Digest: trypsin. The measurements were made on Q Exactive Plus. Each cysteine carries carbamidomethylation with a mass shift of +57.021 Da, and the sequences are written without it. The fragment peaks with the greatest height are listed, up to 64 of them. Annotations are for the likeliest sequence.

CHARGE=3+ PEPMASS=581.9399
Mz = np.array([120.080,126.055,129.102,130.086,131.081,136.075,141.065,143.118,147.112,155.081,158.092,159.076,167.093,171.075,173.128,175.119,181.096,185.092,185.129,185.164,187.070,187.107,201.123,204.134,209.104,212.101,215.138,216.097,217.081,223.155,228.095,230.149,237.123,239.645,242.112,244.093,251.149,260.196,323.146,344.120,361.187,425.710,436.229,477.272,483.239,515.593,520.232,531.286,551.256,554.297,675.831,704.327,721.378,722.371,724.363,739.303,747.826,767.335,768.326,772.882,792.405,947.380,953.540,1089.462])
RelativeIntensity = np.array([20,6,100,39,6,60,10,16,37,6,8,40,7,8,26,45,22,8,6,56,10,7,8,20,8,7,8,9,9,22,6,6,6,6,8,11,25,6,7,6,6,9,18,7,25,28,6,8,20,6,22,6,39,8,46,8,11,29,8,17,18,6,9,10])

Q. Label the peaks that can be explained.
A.
| m/z | ion |
|---|---|
| 147.112 | y1 |
| 260.196 | y2 |
| 721.378 | y7 |
| 361.187 | y7²⁺ |
| 792.405 | y8 |
| 209.104 | b2 |
| 323.146 | b3 |
| 436.229 | b4 |
| 551.256 | b5 |
| 767.335 | b7 |
| 129.102 | y1-H2O |
| 130.086 | y1-NH3 |
| 216.097 | int(AGS) |

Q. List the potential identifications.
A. HANIDTDANAGSTSELK
How sure: 0.90

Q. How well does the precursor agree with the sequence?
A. Error -5.3 ppm vs. calculated m/z 581.9430.